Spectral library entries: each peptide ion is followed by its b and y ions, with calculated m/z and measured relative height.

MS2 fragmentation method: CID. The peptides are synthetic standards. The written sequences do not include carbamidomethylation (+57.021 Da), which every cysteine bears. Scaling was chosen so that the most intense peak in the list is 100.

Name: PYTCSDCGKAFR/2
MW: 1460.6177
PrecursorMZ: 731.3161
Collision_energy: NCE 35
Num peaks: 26
261.123 13 b2
322.187 8 y2
362.171 15 b3
393.224 23 y3
470.719 4 y8^2
521.319 8 y4
522.202 8 b4
550.734 11 y9^2
570.726 4 b10^2
578.341 13 y5
601.258 100 y10^2
609.234 17 b5
644.260 4 b11^2
682.790 49 y11^2
724.261 36 b6
738.372 55 y6
853.398 23 y7
884.291 6 b7
940.431 45 y8
941.313 21 b8
1069.408 19 b9
1100.461 45 y9
1140.445 6 b10
1201.509 49 y10
1287.513 9 b11
1364.572 4 y11

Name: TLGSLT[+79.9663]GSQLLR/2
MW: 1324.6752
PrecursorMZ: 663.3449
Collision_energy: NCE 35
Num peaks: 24
215.139 15 b2
272.160 6 b3
288.203 15 y2
359.193 5 b4
401.287 23 y3
427.710 3 y7^2
472.277 12 b5
484.252 5 y8^2
527.768 6 y9^2
529.346 27 y4
556.279 100 y10^2
612.821 14 y11^2
616.378 20 y5
653.291 5 b6
673.399 43 y6
710.312 2 b7
797.344 4 b8
854.413 37 y7
925.403 3 b9
967.497 16 y8
1038.487 7 b10
1054.529 12 y9
1111.551 57 y10
1151.571 10 b11

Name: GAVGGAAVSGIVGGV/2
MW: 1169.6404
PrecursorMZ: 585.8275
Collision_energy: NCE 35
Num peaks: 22
175.108 2 y2
228.134 21 b3
232.129 28 y3
285.156 9 b4
331.198 47 y4
342.177 16 b5
413.214 34 b6
444.282 7 y5
484.251 52 b7
501.303 34 y6
670.352 28 b9
687.404 41 y8
727.373 9 b10
758.441 40 y9
829.478 9 y10
840.457 55 b11
886.499 10 y11
939.526 81 b12
943.521 100 y12
996.547 21 b13
1042.589 2 y13
1053.569 26 b14

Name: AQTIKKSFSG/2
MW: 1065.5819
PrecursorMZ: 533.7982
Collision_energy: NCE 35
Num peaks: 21
163.071 3 y2
200.103 27 b2
301.151 17 b3
310.140 3 y3
327.184 6 y6^2
379.232 6 b7^2
383.727 3 y7^2
397.172 6 y4
414.235 8 b4
434.250 84 y8^2
452.766 17 b8^2
496.282 22 b9^2
498.280 19 y9^2
525.267 86 y5
542.330 3 b5
653.362 52 y6
670.425 24 b6
757.457 8 b7
766.446 41 y7
867.493 100 y8
904.525 10 b8